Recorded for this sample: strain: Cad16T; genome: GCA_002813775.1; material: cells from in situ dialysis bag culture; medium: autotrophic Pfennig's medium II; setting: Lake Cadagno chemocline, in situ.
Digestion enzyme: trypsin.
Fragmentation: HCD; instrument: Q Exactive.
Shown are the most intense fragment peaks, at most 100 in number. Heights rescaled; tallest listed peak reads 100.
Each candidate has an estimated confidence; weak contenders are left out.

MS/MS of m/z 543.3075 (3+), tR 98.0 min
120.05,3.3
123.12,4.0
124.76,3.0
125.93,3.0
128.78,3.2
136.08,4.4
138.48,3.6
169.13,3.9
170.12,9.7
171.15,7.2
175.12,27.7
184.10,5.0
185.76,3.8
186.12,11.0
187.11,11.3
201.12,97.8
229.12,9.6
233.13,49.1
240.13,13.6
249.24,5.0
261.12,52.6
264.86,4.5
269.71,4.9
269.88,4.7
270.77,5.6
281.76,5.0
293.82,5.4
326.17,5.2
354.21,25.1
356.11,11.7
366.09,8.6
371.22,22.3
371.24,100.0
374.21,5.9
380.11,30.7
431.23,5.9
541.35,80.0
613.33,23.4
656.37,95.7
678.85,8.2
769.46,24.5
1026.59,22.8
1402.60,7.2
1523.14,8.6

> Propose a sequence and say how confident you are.
DLPYIGSLLDGLPVR (0.99)

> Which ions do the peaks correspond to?
ion	m/z
immonium Y	136.08
y1	175.12
y3(2+)	186.12
a2	201.12
b2	229.12
internal PY-28	233.13
internal PY	261.12
b3	326.17
y3-17	354.21
y3	371.24
internal LPY	374.21
internal PYIG	431.23
y5	541.35
y6	656.37
y7	769.46
y10	1026.59